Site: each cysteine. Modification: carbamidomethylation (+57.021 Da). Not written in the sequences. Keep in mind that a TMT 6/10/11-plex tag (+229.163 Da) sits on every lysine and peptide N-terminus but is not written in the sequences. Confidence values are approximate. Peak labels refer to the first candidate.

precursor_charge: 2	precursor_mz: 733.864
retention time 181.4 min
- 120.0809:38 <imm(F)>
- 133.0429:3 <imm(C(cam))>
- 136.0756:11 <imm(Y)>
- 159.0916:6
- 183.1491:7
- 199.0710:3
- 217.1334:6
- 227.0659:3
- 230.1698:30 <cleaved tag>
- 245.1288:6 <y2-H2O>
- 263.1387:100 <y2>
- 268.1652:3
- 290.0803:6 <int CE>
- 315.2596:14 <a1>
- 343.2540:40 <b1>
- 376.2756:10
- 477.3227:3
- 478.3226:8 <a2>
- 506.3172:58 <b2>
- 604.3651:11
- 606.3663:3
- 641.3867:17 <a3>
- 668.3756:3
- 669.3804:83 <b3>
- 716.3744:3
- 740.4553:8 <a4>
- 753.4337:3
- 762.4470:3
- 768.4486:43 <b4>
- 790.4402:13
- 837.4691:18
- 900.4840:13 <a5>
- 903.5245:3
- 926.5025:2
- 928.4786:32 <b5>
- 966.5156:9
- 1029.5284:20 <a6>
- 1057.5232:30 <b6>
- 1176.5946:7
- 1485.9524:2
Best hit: LYYVCEFPF 0.99
PTMs: only the fixed ones
Molecular formula: C70[13C]4H100N11[15N]O17S
Theoretical neutral mass: 1465.7155 Da
Explained intensity: 82%
Bond coverage: 7 of 8
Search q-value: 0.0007
Neutral mass: 1465.713 Da

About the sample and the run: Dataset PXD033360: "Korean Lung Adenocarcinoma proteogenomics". The sample was taken from Homo sapiens. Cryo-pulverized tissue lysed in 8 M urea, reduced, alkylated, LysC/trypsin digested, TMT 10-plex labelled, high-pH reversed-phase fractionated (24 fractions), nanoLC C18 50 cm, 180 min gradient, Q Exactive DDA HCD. Proteins were proteolysed with trypsin. Which instrument and fragmentation? Q Exactive and HCD.